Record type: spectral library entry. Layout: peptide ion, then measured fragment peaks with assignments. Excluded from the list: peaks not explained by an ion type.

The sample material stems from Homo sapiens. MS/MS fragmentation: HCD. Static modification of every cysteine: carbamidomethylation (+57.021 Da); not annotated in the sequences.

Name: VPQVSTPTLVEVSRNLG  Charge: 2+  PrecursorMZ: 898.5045
[
101.072: 187 <immonium Q>
169.134: 192 <a2>
197.129: 189 <b2>
226.120: 526 <internal PQ>
297.192: 67 <a3>
307.178: 47 <b3-H2O>
325.188: 822 <b3>
396.259: 173 <a4>
424.256: 355 <b4>
493.277: 56 <b5-H2O>
513.266: 92 <internal PQVST>
546.299: 76 <y5>
594.327: 171 <b6-H2O>
612.335: 69 <b6>
645.376: 59 <y6>
774.405: 144 <y7>
791.424: 49 <y15-H2O 2+>
792.422: 82 <b8-H2O>
848.970: 402 <y16 2+>
849.467: 538 <y16 2+ iso1>
873.473: 214 <y8>
889.485: 93 <precursor-H2O 2+>
1184.668: 1000 <y11>
1285.695: 185 <y12>
1286.698: 187 <y12 iso1>
1372.743: 503 <y13>
1471.809: 203 <y14>
1599.868: 66 <y15>
1600.873: 94 <y15 iso1>
]
Match probability: 0.99

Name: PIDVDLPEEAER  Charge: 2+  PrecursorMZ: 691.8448
[
102.055: 46 <immonium E>
175.119: 93 <y1>
183.150: 1000 <a2>
201.124: 54 <internal ID-CO>
211.145: 313 <b2>
215.103: 14 <internal DV>
227.104: 17 <internal PE>
229.118: 91 <internal ID>
304.162: 13 <y2>
326.172: 543 <b3>
328.187: 14 <internal IDV>
330.131: 56 <internal DVD>
356.144: 21 <internal PEE>
375.200: 74 <y3>
397.245: 117 <a4>
425.243: 98 <b4>
443.217: 20 <internal IDVD>
504.242: 54 <y4>
522.257: 16 <b5-H2O>
540.268: 214 <b5>
625.358: 20 <a6>
633.290: 45 <y5>
653.349: 64 <b6>
713.307: 23 <y6-NH3>
730.338: 673 <y6>
843.421: 370 <y7>
958.448: 448 <y8>
1057.519: 183 <y9>
1155.522: 16 <y10-NH3>
1172.545: 627 <y10>
1285.634: 101 <y11>
]
Match probability: 0.99